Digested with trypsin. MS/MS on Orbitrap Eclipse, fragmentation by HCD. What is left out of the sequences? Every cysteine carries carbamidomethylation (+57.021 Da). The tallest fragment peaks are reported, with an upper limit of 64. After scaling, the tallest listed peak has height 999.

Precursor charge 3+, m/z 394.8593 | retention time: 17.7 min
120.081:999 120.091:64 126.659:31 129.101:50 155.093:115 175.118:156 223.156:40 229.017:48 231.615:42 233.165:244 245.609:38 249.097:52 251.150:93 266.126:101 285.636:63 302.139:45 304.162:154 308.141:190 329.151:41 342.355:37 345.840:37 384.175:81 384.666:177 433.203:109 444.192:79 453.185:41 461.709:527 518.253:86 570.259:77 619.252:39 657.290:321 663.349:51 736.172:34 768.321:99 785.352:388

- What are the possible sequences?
  FLHQSHEER
Estimated probability: 0.99
Other possibilities: none close

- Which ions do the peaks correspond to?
  m/z 120.081: immonium F
m/z 175.118: y1
m/z 223.156: int LH-CO
m/z 233.165: a2
m/z 251.150: int LH
m/z 266.126: int HQ
m/z 285.636: y4++
m/z 304.162: y2
m/z 308.141: y7+++
m/z 329.151: y5++
m/z 384.175: y6-H2O++
m/z 384.666: y6-NH3++
m/z 433.203: y3
m/z 461.709: y7++
m/z 518.253: y8++
m/z 570.259: y4
m/z 657.290: y5
m/z 768.321: y6-NH3
m/z 785.352: y6